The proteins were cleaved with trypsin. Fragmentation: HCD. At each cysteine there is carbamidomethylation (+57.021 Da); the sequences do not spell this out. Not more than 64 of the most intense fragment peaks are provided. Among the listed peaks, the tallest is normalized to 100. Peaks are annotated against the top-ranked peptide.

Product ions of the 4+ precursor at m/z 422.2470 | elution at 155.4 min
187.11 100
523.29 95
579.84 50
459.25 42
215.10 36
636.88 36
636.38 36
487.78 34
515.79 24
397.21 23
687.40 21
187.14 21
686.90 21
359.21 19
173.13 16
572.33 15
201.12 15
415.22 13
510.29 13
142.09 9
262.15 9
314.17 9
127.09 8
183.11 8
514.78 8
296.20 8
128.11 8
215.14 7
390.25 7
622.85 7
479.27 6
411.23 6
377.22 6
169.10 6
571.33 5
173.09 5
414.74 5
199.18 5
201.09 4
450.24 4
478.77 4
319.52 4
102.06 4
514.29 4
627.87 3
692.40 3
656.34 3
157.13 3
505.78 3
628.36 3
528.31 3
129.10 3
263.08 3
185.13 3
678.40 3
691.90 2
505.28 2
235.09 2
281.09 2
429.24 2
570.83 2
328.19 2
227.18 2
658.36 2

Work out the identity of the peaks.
{"y3 +SRK": 390.25, "y8²⁺": 487.78, "y9²⁺ +A": 523.29, "y10²⁺ +L": 579.84, "y11²⁺ +L": 636.38, "y12²⁺ +T": 686.90, "b2 +DV": 215.10, "b3 +V": 314.17, "b4 +T": 415.22, "b5 +L": 528.31, "y1-H2O": 129.10, "y5-NH3": 658.36, "y7-NH3²⁺": 414.74, "y8-H2O²⁺": 478.77, "y9-H2O²⁺": 514.29, "y9-NH3²⁺": 514.78, "y10-H2O²⁺": 570.83, "y10-NH3²⁺": 571.33, "y11-NH3²⁺": 627.87, "b4-H2O": 397.21, "b5-H2O": 510.29, "a2": 187.11, "int LA-CO": 157.13, "int AE-CO": 173.09, "int VT-CO": 173.13, "int VT-H2O": 183.11, "int LA": 185.13, "int LL-CO": 199.18, "int AE": 201.09, "int VT": 201.12, "int LL": 227.18, "E immonium": 102.06, "y11²⁺ isotope": 636.88, "y12²⁺ isotope": 687.40}

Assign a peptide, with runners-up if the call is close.
DVVTLLAEGLRESRK (prob. 0.99)